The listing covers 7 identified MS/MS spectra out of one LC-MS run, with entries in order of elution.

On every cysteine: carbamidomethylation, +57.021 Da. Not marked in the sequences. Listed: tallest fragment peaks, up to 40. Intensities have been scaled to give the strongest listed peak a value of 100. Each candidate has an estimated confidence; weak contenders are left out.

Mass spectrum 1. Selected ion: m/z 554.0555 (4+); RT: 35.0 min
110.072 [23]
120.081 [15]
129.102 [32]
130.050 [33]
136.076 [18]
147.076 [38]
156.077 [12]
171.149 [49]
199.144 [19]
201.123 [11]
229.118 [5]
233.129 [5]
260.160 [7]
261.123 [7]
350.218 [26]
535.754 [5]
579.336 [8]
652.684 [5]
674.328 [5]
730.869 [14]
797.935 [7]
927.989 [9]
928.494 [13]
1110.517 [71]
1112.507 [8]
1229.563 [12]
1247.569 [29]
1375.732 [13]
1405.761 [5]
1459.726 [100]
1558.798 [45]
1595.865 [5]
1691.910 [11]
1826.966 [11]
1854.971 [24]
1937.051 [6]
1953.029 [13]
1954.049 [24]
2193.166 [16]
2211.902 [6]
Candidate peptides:
#1 EVVKDKAGPHKEIYPYVIQ	0.90
Chemical formula: C103H161N25O29 | Share of listed intensity explained: 31%
What each peak is:
110.072 [23] [imm. H]
120.081 [15] [none]
129.102 [32] [none]
130.050 [33] [y1-NH3]
136.076 [18] [imm. Y]
147.076 [38] [y1]
156.077 [12] [none]
171.149 [49] [none]
199.144 [19] [none]
201.123 [11] [a2]
229.118 [5] [b2]
233.129 [5] [none]
260.160 [7] [y2]
261.123 [7] [none]
350.218 [26] [none]
535.754 [5] [none]
579.336 [8] [none]
652.684 [5] [none]
674.328 [5] [none]
730.869 [14] [none]
797.935 [7] [b14++]
927.989 [9] [b16++]
928.494 [13] [b16++ isotope]
1110.517 [71] [none]
1112.507 [8] [none]
1229.563 [12] [none]
1247.569 [29] [none]
1375.732 [13] [none]
1405.761 [5] [none]
1459.726 [100] [none]
1558.798 [45] [none]
1595.865 [5] [none]
1691.910 [11] [b15]
1826.966 [11] [a16]
1854.971 [24] [b16]
1937.051 [6] [none]
1953.029 [13] [none]
1954.049 [24] [b17]
2193.166 [16] [none]
2211.902 [6] [none]

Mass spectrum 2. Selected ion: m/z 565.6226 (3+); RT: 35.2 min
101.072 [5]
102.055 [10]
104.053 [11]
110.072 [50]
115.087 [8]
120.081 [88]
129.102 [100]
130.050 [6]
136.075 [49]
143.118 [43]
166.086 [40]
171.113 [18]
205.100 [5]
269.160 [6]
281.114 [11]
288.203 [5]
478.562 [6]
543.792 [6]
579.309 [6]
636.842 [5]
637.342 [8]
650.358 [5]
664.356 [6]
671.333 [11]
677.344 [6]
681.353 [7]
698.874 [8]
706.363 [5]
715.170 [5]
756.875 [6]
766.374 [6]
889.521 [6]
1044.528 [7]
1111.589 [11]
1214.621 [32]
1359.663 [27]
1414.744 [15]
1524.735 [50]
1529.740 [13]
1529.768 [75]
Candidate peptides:
#1 AVASRKTFSHELSDF	0.90
Chemical formula: C75H115N21O24 | Share of listed intensity explained: 57%
What each peak is:
101.072 [5] [none]
102.055 [10] [imm. E]
104.053 [11] [none]
110.072 [50] [imm. H]
115.087 [8] [none]
120.081 [88] [imm. F]
129.102 [100] [none]
130.050 [6] [none]
136.075 [49] [none]
143.118 [43] [a2]
166.086 [40] [y1]
171.113 [18] [b2]
205.100 [5] [none]
269.160 [6] [none]
281.114 [11] [y2]
288.203 [5] [none]
478.562 [6] [none]
543.792 [6] [none]
579.309 [6] [none]
636.842 [5] [none]
637.342 [8] [none]
650.358 [5] [none]
664.356 [6] [b12++]
671.333 [11] [none]
677.344 [6] [none]
681.353 [7] [none]
698.874 [8] [b13-H2O++]
706.363 [5] [none]
715.170 [5] [none]
756.875 [6] [b14-NH3++]
766.374 [6] [none]
889.521 [6] [none]
1044.528 [7] [none]
1111.589 [11] [none]
1214.621 [32] [b11]
1359.663 [27] [none]
1414.744 [15] [b13]
1524.735 [50] [y13]
1529.740 [13] [none]
1529.768 [75] [b14]

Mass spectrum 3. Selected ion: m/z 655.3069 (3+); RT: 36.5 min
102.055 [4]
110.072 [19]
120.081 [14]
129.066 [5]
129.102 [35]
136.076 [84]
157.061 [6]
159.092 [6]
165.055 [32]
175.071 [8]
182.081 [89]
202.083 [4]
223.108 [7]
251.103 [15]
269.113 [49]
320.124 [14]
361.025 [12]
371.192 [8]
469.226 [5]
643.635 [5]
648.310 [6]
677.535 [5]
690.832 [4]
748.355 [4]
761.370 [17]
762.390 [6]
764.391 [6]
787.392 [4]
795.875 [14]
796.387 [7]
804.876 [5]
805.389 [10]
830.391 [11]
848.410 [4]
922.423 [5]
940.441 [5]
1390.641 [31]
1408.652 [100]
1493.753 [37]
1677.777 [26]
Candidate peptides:
#1 MSIHTKTTSGYSGGLSSSY	0.90
Chemical formula: C83H130N22O31S | Share of listed intensity explained: 67%
What each peak is:
102.055 [4] [none]
110.072 [19] [imm. H]
120.081 [14] [none]
129.066 [5] [none]
129.102 [35] [none]
136.076 [84] [imm. Y]
157.061 [6] [internal SS-H2O]
159.092 [6] [none]
165.055 [32] [none]
175.071 [8] [internal SS]
182.081 [89] [y1]
202.083 [4] [internal SGG]
223.108 [7] [none]
251.103 [15] [y2-H2O]
269.113 [49] [y2]
320.124 [14] [none]
361.025 [12] [none]
371.192 [8] [none]
469.226 [5] [b4]
643.635 [5] [none]
648.310 [6] [none]
677.535 [5] [none]
690.832 [4] [none]
748.355 [4] [y15++]
761.370 [17] [b15++]
762.390 [6] [none]
764.391 [6] [none]
787.392 [4] [none]
795.875 [14] [b16-H2O++]
796.387 [7] [b16-NH3++]
804.876 [5] [b16++]
805.389 [10] [none]
830.391 [11] [none]
848.410 [4] [b17++]
922.423 [5] [none]
940.441 [5] [none]
1390.641 [31] [b14-H2O]
1408.652 [100] [b14]
1493.753 [37] [none]
1677.777 [26] [b17-H2O]

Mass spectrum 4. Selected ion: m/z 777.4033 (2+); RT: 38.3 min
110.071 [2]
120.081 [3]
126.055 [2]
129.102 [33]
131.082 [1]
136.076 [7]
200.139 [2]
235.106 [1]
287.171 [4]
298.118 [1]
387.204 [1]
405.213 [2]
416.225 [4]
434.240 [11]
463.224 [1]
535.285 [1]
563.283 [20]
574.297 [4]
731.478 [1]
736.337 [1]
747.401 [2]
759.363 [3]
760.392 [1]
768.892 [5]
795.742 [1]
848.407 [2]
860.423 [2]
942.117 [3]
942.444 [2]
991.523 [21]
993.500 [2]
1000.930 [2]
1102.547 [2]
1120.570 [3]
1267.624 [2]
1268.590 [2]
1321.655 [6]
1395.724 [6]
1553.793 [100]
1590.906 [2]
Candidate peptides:
#1 SAKFEPFSNKGQTL	0.90
Chemical formula: C70H108N18O22 | Share of listed intensity explained: 73%
What each peak is:
110.071 [2] [none]
120.081 [3] [imm. F]
126.055 [2] [none]
129.102 [33] [none]
131.082 [1] [a2]
136.076 [7] [none]
200.139 [2] [none]
235.106 [1] [none]
287.171 [4] [b3]
298.118 [1] [none]
387.204 [1] [internal KFE-H2O]
405.213 [2] [internal KFE]
416.225 [4] [b4-H2O]
434.240 [11] [b4]
463.224 [1] [none]
535.285 [1] [a5]
563.283 [20] [b5]
574.297 [4] [internal PFSNK]
731.478 [1] [none]
736.337 [1] [none]
747.401 [2] [y7]
759.363 [3] [none]
760.392 [1] [none]
768.892 [5] [precursor-NH3++]
795.742 [1] [none]
848.407 [2] [none]
860.423 [2] [none]
942.117 [3] [none]
942.444 [2] [none]
991.523 [21] [y9]
993.500 [2] [none]
1000.930 [2] [none]
1102.547 [2] [y10-H2O]
1120.570 [3] [y10]
1267.624 [2] [y11]
1268.590 [2] [none]
1321.655 [6] [b12]
1395.724 [6] [y12]
1553.793 [100] [precursor]
1590.906 [2] [none]

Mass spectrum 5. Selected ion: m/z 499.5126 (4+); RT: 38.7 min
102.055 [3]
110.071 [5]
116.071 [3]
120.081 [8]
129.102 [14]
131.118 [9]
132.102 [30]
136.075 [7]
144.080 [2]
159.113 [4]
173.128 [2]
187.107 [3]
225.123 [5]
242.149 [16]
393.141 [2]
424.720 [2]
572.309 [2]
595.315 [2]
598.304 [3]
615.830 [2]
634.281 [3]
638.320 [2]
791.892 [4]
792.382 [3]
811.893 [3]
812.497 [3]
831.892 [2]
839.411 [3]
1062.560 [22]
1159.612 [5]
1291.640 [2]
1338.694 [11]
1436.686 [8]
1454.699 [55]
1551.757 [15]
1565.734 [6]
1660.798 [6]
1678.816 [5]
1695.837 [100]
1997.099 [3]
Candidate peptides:
#1 LQYNDPKRVSHIEDPAL	0.90
Chemical formula: C88H139N25O28 | Share of listed intensity explained: 52%
What each peak is:
102.055 [3] [imm. E]
110.071 [5] [imm. H]
116.071 [3] [none]
120.081 [8] [none]
129.102 [14] [none]
131.118 [9] [none]
132.102 [30] [y1]
136.075 [7] [imm. Y]
144.080 [2] [none]
159.113 [4] [internal VS-CO]
173.128 [2] [none]
187.107 [3] [internal VS]
225.123 [5] [b2-NH3]
242.149 [16] [b2]
393.141 [2] [internal YND]
424.720 [2] [none]
572.309 [2] [none]
595.315 [2] [none]
598.304 [3] [b15+++]
615.830 [2] [none]
634.281 [3] [b5]
638.320 [2] [none]
791.892 [4] [none]
792.382 [3] [none]
811.893 [3] [none]
812.497 [3] [none]
831.892 [2] [none]
839.411 [3] [b14-H2O++]
1062.560 [22] [none]
1159.612 [5] [none]
1291.640 [2] [none]
1338.694 [11] [b11]
1436.686 [8] [none]
1454.699 [55] [none]
1551.757 [15] [none]
1565.734 [6] [none]
1660.798 [6] [none]
1678.816 [5] [b14-NH3]
1695.837 [100] [b14]
1997.099 [3] [none]

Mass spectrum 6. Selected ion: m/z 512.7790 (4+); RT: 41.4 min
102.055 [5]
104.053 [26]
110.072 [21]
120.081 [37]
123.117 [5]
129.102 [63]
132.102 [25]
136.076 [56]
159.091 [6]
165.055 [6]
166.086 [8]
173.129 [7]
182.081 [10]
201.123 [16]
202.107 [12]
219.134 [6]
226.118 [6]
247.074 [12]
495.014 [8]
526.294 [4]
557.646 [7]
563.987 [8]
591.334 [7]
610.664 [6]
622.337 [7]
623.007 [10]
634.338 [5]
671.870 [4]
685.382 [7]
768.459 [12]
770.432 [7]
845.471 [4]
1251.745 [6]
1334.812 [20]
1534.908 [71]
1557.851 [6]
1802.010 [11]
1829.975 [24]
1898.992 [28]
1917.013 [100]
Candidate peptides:
#1 MDIKEHLHVVKRDIDSL	0.90
Chemical formula: C89H150N26O27S | Share of listed intensity explained: 42%
What each peak is:
102.055 [5] [imm. E]
104.053 [26] [imm. M]
110.072 [21] [imm. H]
120.081 [37] [none]
123.117 [5] [none]
129.102 [63] [none]
132.102 [25] [y1]
136.076 [56] [none]
159.091 [6] [none]
165.055 [6] [none]
166.086 [8] [none]
173.129 [7] [none]
182.081 [10] [none]
201.123 [16] [y2-H2O]
202.107 [12] [none]
219.134 [6] [y2]
226.118 [6] [none]
247.074 [12] [b2]
495.014 [8] [none]
526.294 [4] [none]
557.646 [7] [none]
563.987 [8] [none]
591.334 [7] [y10++]
610.664 [6] [b15+++]
622.337 [7] [none]
623.007 [10] [none]
634.338 [5] [none]
671.870 [4] [none]
685.382 [7] [none]
768.459 [12] [none]
770.432 [7] [none]
845.471 [4] [none]
1251.745 [6] [none]
1334.812 [20] [none]
1534.908 [71] [none]
1557.851 [6] [none]
1802.010 [11] [y15]
1829.975 [24] [b15]
1898.992 [28] [b16-H2O]
1917.013 [100] [b16]

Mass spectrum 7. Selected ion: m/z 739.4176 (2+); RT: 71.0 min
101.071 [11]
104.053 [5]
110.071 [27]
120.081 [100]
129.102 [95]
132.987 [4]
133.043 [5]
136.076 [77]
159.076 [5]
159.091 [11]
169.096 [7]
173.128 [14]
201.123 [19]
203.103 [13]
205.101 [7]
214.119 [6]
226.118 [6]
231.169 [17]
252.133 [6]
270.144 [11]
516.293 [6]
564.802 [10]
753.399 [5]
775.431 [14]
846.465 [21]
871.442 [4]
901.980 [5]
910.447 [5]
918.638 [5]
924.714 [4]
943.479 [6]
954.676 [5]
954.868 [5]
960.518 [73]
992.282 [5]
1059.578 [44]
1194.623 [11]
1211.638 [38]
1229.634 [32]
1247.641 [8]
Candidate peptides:
#1 ASLDKFLANVSTVL	0.90
Chemical formula: C67H112N16O21 | Share of listed intensity explained: 49%
What each peak is:
101.071 [11] [none]
104.053 [5] [none]
110.071 [27] [none]
120.081 [100] [imm. F]
129.102 [95] [none]
132.987 [4] [none]
133.043 [5] [none]
136.076 [77] [none]
159.076 [5] [b2]
159.091 [11] [none]
169.096 [7] [none]
173.128 [14] [internal SL-CO]
201.123 [19] [internal SL]
203.103 [13] [none]
205.101 [7] [none]
214.119 [6] [internal NV]
226.118 [6] [none]
231.169 [17] [y2]
252.133 [6] [none]
270.144 [11] [none]
516.293 [6] [none]
564.802 [10] [b11-H2O++]
753.399 [5] [none]
775.431 [14] [b7]
846.465 [21] [b8]
871.442 [4] [none]
901.980 [5] [none]
910.447 [5] [none]
918.638 [5] [none]
924.714 [4] [none]
943.479 [6] [b9-NH3]
954.676 [5] [none]
954.868 [5] [none]
960.518 [73] [b9]
992.282 [5] [none]
1059.578 [44] [b10]
1194.623 [11] [none]
1211.638 [38] [none]
1229.634 [32] [b12-H2O]
1247.641 [8] [b12]

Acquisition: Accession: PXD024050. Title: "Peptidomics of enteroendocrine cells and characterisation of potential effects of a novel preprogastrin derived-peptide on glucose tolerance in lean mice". The analysed material came from Mus musculus. FACS-sorted cells or tissue homogenised in 6 M guanidine HCl, 80% acetonitrile precipitation, HLB µElution SPE, reduction and alkylation; nano-flow LC-MS/MS on Q Exactive Plus, data-dependent acquisition, PEAKS identification. Was there a digestion step? No, the peptides were measured without protease treatment.